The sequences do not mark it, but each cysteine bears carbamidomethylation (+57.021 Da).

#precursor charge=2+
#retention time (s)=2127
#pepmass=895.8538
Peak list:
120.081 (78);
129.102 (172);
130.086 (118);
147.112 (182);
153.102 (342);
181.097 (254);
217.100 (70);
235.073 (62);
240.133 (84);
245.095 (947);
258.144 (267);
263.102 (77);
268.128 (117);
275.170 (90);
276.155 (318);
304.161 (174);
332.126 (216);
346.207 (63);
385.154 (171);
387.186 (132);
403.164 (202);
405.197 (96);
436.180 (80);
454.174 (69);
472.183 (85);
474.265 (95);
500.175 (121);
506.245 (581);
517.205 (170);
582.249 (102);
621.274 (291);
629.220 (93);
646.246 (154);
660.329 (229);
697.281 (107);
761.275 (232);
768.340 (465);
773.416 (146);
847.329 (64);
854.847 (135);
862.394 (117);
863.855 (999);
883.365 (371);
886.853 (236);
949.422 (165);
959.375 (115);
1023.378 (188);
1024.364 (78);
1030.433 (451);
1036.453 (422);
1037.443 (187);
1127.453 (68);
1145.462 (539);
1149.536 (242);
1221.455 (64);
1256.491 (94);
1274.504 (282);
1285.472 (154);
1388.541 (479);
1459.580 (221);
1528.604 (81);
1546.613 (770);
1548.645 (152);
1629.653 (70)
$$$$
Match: PM(ox)SANEDFDFDTEEK (near certain)
PTMs: oxidation on M2
Chemical formula: C75H107N17O32S
Monoisotopic mass: 1789.6989 Da
Explained intensity: 78%
Backbone bonds with an ion: 14 of 14
Residues whose order the peaks leave open: none
Fragment matches:
mz,ion
863.855,p-CH4SO^2
245.095,b2
1546.613,y13
506.245,y4
1145.462,y9
1388.541,y11
768.340,y6
1030.433,y8
883.365,y7
276.155,y2
621.274,y5
1274.504,y10
258.144,y2-H2O
181.097,b2-CH4SO
886.853,p-H2O^2
761.275,b7
1459.580,y12
332.126,b3
403.164,b4
1023.378,b9
147.112,y1
129.102,y1-H2O
385.154,b4-H2O
517.205,b5
646.246,b6
1285.472,b11
387.186,y3-H2O
500.175,b5-NH3
130.086,y1-NH3
268.128,b3-CH4SO
959.375,b9-CH4SO
697.281,b7-CH4SO
582.249,b6-CH4SO
405.197,y3
1256.491,y10-H2O
629.220,b6-NH3
1528.604,y13-H2O
120.081,imm. F
263.102,int. DF
217.100,a2
1629.653,y14-CH4SO
1127.453,y9-H2O
847.329,y14^2
235.073,int. M(ox)S

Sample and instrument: The biological material was derived from Homo sapiens. Proteolysis was carried out with trypsin. For these spectra the fragmentation method was HCD.